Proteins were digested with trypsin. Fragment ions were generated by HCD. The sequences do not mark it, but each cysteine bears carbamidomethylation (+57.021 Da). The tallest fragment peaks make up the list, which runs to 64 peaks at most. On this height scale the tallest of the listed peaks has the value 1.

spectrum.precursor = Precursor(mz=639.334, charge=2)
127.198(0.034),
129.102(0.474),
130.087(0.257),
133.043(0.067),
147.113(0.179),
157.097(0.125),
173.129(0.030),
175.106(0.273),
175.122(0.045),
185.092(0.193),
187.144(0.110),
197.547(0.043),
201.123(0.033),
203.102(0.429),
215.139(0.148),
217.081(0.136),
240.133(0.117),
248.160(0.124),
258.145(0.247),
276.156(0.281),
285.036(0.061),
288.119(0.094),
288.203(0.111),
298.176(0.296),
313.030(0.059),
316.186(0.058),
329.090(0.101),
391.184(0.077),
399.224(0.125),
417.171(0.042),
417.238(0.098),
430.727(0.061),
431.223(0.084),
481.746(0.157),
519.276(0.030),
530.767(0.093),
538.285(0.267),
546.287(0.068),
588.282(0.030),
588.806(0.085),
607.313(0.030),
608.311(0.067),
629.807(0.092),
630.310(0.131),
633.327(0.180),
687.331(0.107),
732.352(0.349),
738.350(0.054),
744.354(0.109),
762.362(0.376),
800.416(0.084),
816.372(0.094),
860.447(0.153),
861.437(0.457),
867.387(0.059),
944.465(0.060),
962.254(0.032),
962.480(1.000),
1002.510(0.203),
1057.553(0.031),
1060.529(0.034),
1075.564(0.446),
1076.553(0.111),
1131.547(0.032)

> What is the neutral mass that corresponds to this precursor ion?
1276.653 Da, where the mass equals 2 times (m/z − 1.00728).

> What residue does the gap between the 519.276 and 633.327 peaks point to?
The spacing of 114.051 matches asparagine (N), whose residue mass is 114.043.

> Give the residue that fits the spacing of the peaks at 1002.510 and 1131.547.
The interval measures 129.037 and matches glutamate (E), residue mass 129.043.

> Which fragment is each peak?
y1-H2O (129.102), y1-NH3 (130.087), y1 (147.113), internal TV-CO (173.129), a2 (175.106), b2-H2O (185.092), internal TI-CO (187.144), internal TV (201.123), b2 (203.102), internal TI (215.139), y2-H2O (258.145), y2 (276.156), b3-H2O (298.176), b3 (316.186), y3 (391.184), b4-H2O (399.224), b4 (417.238), y7 2+ (431.223), y8 2+ (481.746), y4 (519.276), y9 2+ (538.285), y10 2+ (588.806), y5 (633.327), y6-H2O (744.354), y6 (762.362), y7 (861.437), y8-H2O (944.465), y8 (962.480), b9 (1002.510), y9-H2O (1057.553), y9 (1075.564), b10 (1131.547)

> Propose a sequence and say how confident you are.
#1 TTITVENKDEK - 99%